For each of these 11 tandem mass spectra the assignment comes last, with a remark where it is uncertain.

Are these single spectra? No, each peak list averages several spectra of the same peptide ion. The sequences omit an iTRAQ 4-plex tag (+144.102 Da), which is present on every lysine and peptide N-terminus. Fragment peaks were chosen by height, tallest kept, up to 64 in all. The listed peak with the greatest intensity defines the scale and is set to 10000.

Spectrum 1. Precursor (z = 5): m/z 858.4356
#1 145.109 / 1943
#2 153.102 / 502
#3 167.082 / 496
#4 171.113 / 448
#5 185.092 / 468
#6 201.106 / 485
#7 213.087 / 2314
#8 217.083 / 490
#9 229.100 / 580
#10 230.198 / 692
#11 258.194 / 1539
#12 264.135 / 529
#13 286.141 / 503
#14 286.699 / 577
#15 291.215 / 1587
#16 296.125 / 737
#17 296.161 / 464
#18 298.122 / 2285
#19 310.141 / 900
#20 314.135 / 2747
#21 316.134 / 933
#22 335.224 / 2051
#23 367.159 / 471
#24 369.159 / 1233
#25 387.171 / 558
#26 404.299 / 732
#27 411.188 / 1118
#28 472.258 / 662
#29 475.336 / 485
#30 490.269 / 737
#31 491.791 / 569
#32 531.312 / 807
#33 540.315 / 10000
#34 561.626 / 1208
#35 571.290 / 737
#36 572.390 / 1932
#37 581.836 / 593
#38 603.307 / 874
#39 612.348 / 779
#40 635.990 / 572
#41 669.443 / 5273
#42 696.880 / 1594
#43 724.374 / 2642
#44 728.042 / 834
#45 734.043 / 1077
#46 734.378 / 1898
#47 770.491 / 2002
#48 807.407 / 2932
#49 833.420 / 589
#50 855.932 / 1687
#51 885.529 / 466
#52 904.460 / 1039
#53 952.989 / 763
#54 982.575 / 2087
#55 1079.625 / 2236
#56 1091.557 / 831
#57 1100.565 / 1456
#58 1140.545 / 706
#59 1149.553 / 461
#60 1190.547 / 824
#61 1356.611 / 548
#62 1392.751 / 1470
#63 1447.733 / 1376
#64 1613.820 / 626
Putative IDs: {"IPQEPRPSPEGDPS[+79.9663]PPPPPTPMSALVPDTPPDTPPALK": "90%"}
Fragment matches:
- intact tag, 145.109
- int PS-H2O, 167.082
- int PS, 185.092
- int PM-CO, 201.106
- int DP, 213.087
- int DT, 217.083
- int PM, 229.100
- a1, 230.198
- b1, 258.194
- y4++, 286.699
- y1, 291.215
- int SPE-H2O, 296.125
- int PPT, 296.161
- int PMS-H2O, 298.122
- int PPD, 310.141
- int SPE, 314.135
- int PMS, 316.134
- y5++, 335.224
- int PMSA, 387.171
- y2, 404.299
- int PSPE, 411.188
- y3, 475.336
- int PPPPT, 490.269
- y8++, 491.791
- y9-H2O++, 531.312
- y9++, 540.315
- y4, 572.390
- y10-H2O++, 581.836
- b4, 612.348
- y5, 669.443
- y12++, 696.880
- b12++, 724.374
- y6, 770.491
- b14-H3PO4++, 807.407
- b15-H3PO4++, 855.932
- b16-H3PO4++, 904.460
- b17-H3PO4++, 952.989
- y8, 982.575
- y9, 1079.625
- b20-H3PO4++, 1100.565
- b20-H2O++, 1140.545
- b20++, 1149.553
- y12, 1392.751
- b12, 1447.733
- b14-H3PO4, 1613.820

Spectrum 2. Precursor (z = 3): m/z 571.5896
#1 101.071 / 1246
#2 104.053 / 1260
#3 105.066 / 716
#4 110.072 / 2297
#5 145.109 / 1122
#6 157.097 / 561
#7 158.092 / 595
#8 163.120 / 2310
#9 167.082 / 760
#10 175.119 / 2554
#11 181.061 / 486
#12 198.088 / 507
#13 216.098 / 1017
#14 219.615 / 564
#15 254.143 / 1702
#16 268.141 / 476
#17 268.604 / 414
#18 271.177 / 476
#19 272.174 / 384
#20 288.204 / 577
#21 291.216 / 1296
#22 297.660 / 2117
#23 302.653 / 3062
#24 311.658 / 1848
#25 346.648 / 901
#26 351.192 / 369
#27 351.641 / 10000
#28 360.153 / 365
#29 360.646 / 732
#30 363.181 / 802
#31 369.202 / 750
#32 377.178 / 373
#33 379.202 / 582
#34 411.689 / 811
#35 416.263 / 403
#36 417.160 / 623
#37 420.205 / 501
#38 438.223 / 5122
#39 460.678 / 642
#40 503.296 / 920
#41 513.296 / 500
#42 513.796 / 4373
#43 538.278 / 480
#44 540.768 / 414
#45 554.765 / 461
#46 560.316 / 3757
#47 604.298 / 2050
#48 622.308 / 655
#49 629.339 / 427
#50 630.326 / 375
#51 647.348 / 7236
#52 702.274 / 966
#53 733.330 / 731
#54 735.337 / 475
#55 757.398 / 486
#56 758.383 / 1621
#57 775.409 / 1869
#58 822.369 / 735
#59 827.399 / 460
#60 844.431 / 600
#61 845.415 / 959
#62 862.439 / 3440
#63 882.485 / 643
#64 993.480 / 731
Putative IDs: {"SHS[+79.9663]PSMSQSGSQLR": "95%"}
Fragment matches:
- imm Q, 101.071
- imm M, 104.053
- imm H, 110.072
- intact tag, 145.109
- y1-NH3, 158.092
- y1, 175.119
- int SQ-H2O, 198.088
- int SQ, 216.098
- b3-H3PO4++, 219.615
- b4-H3PO4++, 268.141
- b3++, 268.604
- y2-NH3, 271.177
- y2, 288.204
- b5-H3PO4++, 311.658
- b2-H2O, 351.192
- b5-H2O++, 351.641
- int SQSG, 360.153
- b5++, 360.646
- b2, 369.202
- b6-H3PO4++, 377.178
- y7-H2O++, 379.202
- y3, 416.263
- b6-H2O++, 417.160
- b3-H3PO4, 438.223
- b7-H2O++, 460.678
- y4, 503.296
- y5, 560.316
- b5-H3PO4, 622.308
- y6-H2O, 629.339
- y6-NH3, 630.326
- y6, 647.348
- b5-H2O, 702.274
- y7-H2O, 757.398
- y7-NH3, 758.383
- y7, 775.409
- y8-H2O, 844.431
- y8-NH3, 845.415
- y8, 862.439
- y9, 993.480

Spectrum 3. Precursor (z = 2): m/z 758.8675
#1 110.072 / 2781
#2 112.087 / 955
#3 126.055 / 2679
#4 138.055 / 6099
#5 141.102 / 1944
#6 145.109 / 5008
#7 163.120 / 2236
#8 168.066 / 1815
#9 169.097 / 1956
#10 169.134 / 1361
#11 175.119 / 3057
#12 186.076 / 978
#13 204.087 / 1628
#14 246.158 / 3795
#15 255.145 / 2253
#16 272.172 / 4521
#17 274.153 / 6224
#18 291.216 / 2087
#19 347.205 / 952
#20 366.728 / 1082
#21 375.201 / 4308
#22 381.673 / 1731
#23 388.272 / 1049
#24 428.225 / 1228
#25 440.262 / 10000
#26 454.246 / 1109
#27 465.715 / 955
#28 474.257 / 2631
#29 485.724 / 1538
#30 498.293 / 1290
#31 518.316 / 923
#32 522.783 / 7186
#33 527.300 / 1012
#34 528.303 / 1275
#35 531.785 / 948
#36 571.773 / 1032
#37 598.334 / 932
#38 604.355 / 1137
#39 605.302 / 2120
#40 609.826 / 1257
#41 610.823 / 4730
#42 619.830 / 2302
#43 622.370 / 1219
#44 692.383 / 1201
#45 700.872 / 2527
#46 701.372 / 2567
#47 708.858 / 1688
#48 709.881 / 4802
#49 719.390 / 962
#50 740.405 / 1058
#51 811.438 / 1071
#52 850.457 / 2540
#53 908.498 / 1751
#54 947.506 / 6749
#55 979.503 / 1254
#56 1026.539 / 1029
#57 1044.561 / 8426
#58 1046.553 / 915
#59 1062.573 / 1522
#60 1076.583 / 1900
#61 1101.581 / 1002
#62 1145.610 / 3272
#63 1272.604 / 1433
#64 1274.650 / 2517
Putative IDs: {"ETPPGGNLS[+79.9663]PAPR": "98%"}
Fragment matches:
- imm R-NH3, 112.087
- int PA-CO, 141.102
- intact tag, 145.109
- int PA, 169.097
- y1, 175.119
- a1, 246.158
- y2-NH3, 255.145
- y2, 272.172
- b1, 274.153
- a2, 347.205
- b2, 375.201
- y4, 440.262
- b3-H2O, 454.246
- y9-H2O++, 465.715
- y10-H3PO4++, 474.257
- y11-H3PO4++, 522.783
- y11++, 571.773
- y6-H3PO4, 622.370
- prec-H3PO4++, 709.881
- y9-H3PO4, 850.457
- y10-H3PO4, 947.506
- b9-H3PO4, 979.503
- y11-H3PO4, 1044.561
- y12-H3PO4, 1145.610

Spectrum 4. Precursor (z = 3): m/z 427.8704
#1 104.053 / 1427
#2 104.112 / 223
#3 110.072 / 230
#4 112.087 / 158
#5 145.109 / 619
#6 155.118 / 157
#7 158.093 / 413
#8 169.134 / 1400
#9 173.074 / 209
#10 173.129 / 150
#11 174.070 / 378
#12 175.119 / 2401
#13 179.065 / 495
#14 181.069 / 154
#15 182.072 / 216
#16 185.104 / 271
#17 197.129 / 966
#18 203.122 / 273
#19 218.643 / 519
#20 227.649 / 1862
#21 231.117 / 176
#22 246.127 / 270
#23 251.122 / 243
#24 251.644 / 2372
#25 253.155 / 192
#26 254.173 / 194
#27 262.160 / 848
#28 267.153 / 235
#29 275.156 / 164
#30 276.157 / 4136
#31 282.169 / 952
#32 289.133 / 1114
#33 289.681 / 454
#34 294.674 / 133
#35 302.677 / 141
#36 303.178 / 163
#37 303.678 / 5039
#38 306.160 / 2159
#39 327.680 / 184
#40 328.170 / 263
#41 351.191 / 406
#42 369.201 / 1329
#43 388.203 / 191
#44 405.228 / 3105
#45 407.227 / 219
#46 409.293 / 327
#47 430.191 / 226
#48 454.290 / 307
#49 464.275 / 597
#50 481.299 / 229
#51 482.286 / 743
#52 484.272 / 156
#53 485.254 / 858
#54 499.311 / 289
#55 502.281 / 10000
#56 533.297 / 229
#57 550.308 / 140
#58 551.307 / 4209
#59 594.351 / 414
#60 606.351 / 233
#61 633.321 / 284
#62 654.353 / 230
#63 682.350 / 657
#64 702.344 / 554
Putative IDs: {"HSIS[+79.9663]MPVMR": "99%"}
Fragment matches:
- imm M, 104.053
- imm H, 110.072
- imm R-NH3, 112.087
- intact tag, 145.109
- y1-NH3, 158.093
- int PV-CO, 169.134
- y1, 175.119
- b2++, 185.104
- int PV, 197.129
- int VM-CO, 203.122
- int VM, 231.117
- y4++, 251.644
- a1, 254.173
- b4-H3PO4++, 276.157
- b1, 282.169
- y2-NH3, 289.133
- y2, 306.160
- int MPV, 328.170
- b2-H2O, 351.191
- b2, 369.201
- y3-NH3, 388.203
- y3, 405.228
- b6-H2O++, 430.191
- a3, 454.290
- b3-H2O, 464.275
- b3, 482.286
- y4-H2O, 484.272
- y4-NH3, 485.254
- y4, 502.281
- b4-H3PO4, 551.307
- y5, 633.321
- b5-H3PO4, 682.350
- y6-H3PO4, 702.344

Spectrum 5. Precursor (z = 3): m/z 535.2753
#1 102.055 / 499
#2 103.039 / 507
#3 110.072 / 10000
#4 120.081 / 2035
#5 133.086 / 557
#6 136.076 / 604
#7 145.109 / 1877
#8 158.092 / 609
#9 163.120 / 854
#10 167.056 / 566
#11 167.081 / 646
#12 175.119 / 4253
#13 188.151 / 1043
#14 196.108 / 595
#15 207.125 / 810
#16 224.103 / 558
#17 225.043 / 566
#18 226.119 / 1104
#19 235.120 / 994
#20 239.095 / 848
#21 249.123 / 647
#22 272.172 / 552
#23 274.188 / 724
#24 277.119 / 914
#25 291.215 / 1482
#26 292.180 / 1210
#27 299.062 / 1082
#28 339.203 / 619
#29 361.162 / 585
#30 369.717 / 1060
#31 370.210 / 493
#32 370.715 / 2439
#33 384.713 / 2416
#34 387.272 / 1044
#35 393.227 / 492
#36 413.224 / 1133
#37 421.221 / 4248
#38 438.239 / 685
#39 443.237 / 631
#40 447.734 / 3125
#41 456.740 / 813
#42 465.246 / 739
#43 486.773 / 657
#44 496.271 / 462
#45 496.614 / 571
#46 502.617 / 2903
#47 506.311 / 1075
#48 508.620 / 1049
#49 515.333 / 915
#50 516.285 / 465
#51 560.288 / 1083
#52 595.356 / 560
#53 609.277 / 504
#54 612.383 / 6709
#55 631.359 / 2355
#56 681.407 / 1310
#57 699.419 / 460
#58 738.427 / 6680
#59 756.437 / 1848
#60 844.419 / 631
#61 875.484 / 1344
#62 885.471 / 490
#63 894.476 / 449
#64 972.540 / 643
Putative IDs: {"FELPHGS[+79.9663]PQLVR": "99%"}
Fragment matches:
- imm E, 102.055
- imm H, 110.072
- imm F, 120.081
- intact tag, 145.109
- y1-NH3, 158.092
- y1, 175.119
- int PH-CO, 207.125
- int PQ, 226.119
- int PH, 235.120
- y2, 274.188
- b1, 292.180
- int PQL, 339.203
- y7-H3PO4++, 369.717
- b5++, 384.713
- y3, 387.272
- a2, 393.227
- b6++, 413.224
- b2, 421.221
- b7-H3PO4++, 447.734
- y9-H3PO4++, 486.773
- prec-H3PO4+++, 502.617
- a3, 506.311
- y4, 515.333
- b9-H3PO4++, 560.288
- y5-NH3, 595.356
- b9++, 609.277
- y5, 612.383
- b4, 631.359
- y6-H3PO4, 681.407
- y7-H3PO4, 738.427
- y8-H3PO4, 875.484
- y9-H3PO4, 972.540

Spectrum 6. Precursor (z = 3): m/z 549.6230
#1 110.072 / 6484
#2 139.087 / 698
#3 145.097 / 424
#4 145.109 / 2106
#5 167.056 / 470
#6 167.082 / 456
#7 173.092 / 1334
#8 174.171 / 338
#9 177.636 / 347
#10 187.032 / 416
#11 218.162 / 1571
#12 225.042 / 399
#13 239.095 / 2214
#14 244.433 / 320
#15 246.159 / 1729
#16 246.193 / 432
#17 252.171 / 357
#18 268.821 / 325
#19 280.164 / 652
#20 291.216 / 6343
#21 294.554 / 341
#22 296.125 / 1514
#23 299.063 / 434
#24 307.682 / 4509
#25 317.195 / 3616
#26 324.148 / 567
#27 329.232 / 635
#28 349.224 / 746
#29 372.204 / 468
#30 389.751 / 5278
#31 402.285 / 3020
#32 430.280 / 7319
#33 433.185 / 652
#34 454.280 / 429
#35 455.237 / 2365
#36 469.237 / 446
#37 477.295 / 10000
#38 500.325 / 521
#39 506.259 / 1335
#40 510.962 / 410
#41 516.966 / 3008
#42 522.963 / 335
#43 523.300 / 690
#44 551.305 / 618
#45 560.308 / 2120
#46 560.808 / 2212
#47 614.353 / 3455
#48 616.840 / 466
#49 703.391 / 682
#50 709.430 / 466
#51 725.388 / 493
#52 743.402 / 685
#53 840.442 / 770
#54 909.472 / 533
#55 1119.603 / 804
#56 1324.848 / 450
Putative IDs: {"TALPLS[+79.9663]PEHWK": "99%"}
Fragment matches:
- imm H, 110.072
- intact tag, 145.109
- a1, 218.162
- b1, 246.159
- y1, 291.216
- y3++, 307.682
- b2, 317.195
- int HW, 324.148
- y4++, 372.204
- a3, 402.285
- b3, 430.280
- y6-H3PO4++, 455.237
- y2, 477.295
- prec-H3PO4+++, 516.966
- y8-H3PO4++, 560.308
- y8-H3PO4++ iso1, 560.808
- y3, 614.353
- b6-H3PO4, 709.430
- y4-H2O, 725.388
- y4, 743.402
- y5, 840.442
- y6-H3PO4, 909.472
- y8-H3PO4, 1119.603

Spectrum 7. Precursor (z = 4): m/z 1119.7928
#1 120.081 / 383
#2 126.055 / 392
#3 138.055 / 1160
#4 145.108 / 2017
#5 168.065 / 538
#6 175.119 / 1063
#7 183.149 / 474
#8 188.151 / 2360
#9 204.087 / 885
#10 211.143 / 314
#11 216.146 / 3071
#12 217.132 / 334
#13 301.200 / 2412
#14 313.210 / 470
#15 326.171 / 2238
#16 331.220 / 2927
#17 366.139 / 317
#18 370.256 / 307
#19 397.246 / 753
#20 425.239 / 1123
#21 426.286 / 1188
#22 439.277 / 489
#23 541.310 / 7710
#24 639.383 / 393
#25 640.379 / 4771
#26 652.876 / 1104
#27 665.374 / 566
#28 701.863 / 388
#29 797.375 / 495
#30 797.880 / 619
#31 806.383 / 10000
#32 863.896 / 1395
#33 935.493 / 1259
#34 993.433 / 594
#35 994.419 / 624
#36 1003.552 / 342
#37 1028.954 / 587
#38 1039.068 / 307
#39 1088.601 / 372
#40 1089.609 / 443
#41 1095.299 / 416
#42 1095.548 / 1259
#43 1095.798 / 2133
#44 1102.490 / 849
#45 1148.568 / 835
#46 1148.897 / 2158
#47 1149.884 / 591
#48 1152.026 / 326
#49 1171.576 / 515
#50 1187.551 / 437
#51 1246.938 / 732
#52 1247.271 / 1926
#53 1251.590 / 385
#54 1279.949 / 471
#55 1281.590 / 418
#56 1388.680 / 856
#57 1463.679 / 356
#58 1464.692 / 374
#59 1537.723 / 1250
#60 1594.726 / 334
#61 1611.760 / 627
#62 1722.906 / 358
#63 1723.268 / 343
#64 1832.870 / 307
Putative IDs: {"APLDVPES[+79.9663]PKPFSQIQAVFAGSDDPFATALSMSEMDRR": "90%"}
Fragment matches:
- imm F, 120.081
- intact tag, 145.108
- y1, 175.119
- int PL-CO, 183.149
- a1, 188.151
- int PL, 211.143
- b1, 216.146
- y2-H2O, 313.210
- int PLD, 326.171
- y2, 331.220
- int PK, 370.256
- int PLDV, 425.239
- b3, 426.286
- b4, 541.310
- b5, 640.379
- b10-H3PO4++, 652.876
- b10++, 701.863
- y14-H2O++, 797.375
- y14-NH3++, 797.880
- y14++, 806.383
- y15++, 863.896
- b8-H3PO4, 935.493
- y18++, 993.433
- y8-NH3, 994.419
- y19++, 1028.954
- prec-H3PO4++++, 1095.299
- prec-H3PO4++++ iso1, 1095.548
- prec-H3PO4++++ iso2, 1095.798
- y20++, 1102.490
- y30+++, 1148.568
- y30+++ iso1, 1148.897
- y21++, 1152.026
- y22++, 1187.551
- y28++, 1537.723
- y14-NH3, 1594.726
- y14, 1611.760

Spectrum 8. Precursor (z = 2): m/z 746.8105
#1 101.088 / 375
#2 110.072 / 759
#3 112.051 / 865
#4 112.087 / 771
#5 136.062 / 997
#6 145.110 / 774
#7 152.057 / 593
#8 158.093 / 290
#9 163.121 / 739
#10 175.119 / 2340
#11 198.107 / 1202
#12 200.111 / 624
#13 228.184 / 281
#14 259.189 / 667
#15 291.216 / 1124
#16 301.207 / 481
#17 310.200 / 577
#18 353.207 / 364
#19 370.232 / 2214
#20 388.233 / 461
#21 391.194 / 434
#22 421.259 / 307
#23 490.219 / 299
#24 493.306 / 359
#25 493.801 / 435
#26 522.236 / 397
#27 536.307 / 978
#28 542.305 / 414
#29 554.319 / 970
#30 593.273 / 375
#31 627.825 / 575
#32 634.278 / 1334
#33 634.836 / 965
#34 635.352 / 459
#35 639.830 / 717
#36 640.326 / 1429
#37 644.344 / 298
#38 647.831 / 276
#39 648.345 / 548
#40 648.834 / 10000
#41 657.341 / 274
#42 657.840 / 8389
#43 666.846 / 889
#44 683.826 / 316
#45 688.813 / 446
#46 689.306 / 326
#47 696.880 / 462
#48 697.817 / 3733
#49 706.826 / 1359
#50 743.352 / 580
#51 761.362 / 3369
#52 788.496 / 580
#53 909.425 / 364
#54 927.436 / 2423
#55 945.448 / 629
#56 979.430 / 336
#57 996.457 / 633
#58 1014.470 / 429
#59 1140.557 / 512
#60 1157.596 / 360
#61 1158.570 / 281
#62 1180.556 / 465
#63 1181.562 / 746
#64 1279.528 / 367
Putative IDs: {"RS[+79.9663]PS[+79.9663]PAAMSER": "99%"}
Fragment matches:
- imm R-NH3, 112.087
- intact tag, 145.110
- y1-NH3, 158.093
- y1, 175.119
- b2-H3PO4, 370.232
- y3, 391.194
- y4, 522.236
- y5, 593.273
- b4-H3PO4, 634.278
- prec-H3PO4++, 697.817
- y7-H2O, 743.352
- y7, 761.362
- y9-H3PO4, 927.436

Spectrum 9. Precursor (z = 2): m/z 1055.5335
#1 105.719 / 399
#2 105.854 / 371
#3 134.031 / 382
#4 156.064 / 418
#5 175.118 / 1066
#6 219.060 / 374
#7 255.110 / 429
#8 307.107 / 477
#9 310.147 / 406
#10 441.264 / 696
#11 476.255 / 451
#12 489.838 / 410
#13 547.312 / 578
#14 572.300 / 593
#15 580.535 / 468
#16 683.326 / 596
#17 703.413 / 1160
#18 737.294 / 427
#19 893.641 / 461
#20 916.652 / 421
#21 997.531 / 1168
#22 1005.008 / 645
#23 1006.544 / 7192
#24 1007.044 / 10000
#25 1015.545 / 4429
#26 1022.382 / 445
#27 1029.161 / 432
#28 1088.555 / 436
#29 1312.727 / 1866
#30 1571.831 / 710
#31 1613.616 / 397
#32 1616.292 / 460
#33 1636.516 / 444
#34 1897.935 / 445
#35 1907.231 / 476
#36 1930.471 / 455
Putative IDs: {"RAS[+79.9663]MQPAQIAEGVGITTR": "90%"}
Fragment matches:
- y1, 175.118
- b3-H3PO4, 441.264
- y5, 547.312
- b4-H3PO4, 572.300
- y7, 703.413
- prec-H3PO4++, 1006.544
- prec-H3PO4++ iso1, 1007.044
- y13, 1312.727
- y15, 1571.831

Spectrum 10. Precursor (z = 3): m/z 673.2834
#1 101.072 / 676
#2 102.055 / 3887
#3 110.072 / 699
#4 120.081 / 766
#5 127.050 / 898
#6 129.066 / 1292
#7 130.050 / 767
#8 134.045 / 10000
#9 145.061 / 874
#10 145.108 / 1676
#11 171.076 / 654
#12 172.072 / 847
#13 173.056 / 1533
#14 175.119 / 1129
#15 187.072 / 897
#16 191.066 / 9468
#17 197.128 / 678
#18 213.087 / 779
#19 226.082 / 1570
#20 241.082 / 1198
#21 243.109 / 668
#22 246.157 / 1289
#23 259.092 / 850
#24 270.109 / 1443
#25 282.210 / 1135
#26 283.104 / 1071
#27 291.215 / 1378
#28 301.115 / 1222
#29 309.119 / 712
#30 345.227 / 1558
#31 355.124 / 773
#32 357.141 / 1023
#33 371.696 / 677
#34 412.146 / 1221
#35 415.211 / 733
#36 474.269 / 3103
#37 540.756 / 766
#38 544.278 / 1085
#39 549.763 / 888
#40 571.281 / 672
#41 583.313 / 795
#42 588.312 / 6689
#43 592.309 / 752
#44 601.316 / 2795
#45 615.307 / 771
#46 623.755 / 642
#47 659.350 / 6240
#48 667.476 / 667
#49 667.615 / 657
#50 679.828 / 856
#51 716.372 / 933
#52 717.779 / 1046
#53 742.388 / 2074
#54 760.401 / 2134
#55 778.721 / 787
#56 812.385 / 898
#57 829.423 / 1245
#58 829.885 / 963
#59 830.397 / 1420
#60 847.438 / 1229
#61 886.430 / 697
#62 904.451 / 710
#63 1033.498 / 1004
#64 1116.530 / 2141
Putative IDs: {"TVENATSGET[+79.9663]LEENGAGD": "99%"}
Fragment matches:
- int GA-CO, 101.072
- imm E, 102.055
- int SG-H2O, 127.050
- int GA, 129.066
- y1, 134.045
- int SG, 145.061
- intact tag, 145.108
- int NG, 172.072
- y2-H2O, 173.056
- int GE, 187.072
- y2, 191.066
- int EE-H2O, 241.082
- int NGA, 243.109
- b1, 246.157
- int EE, 259.092
- y4-H2O, 301.115
- b2, 345.227
- b3, 474.269
- b4-NH3, 571.281
- b4, 588.312
- b5, 659.350
- prec-NH3+++, 667.615
- b6-H2O, 742.388
- b6, 760.401
- b7-H2O, 829.423
- b7-NH3, 830.397
- b7, 847.438
- b8, 904.451
- b9, 1033.498
- b10-H3PO4, 1116.530

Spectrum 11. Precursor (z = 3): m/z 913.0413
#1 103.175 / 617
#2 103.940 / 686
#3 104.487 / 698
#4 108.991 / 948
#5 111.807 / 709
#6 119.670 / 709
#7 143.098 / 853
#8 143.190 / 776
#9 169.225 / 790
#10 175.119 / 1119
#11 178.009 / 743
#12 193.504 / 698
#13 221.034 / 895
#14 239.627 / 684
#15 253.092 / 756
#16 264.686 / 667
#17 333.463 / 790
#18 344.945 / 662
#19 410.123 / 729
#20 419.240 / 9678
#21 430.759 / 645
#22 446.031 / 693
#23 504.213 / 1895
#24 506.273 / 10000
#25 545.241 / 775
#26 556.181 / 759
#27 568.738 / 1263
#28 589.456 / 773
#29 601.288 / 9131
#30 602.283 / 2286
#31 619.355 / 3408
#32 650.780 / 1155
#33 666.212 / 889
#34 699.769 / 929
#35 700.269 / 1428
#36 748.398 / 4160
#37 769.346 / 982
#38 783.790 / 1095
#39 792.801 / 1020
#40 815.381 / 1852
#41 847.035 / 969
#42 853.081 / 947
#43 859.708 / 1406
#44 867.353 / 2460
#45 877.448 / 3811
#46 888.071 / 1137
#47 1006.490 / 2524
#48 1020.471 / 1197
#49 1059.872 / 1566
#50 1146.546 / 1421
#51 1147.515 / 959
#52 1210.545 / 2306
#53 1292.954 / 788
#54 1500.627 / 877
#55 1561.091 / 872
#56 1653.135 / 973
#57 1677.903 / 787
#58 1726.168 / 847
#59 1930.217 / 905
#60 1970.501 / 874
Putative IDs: {"HSS[+79.9663]YPAGTEEDEGM[+15.9949]EEELSPFR": "55%", "HS[+79.9663]SYPAGTEEDEGM[+15.9949]EEELSPFR": "40%"}
The doubt is over which residue is modified.
Fragment matches for the first candidate:
- y1, 175.119
- y3, 419.240
- b8-H2O++, 504.213
- y4, 506.273
- b9-H2O++, 568.738
- b4-H3PO4, 601.288
- b4-H3PO4 iso1, 602.283
- y5, 619.355
- b11-H3PO4++, 650.780
- b11++, 699.769
- b11++ iso1, 700.269
- y6, 748.398
- b13-H2O++, 783.790
- b13++, 792.801
- b6, 867.353
- y7, 877.448
- y8, 1006.490
- b17++, 1059.872
- y10-CH4SO, 1146.546
- y10, 1210.545

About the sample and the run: The sample under study is from Mus musculus. Precursors were fragmented using HCD.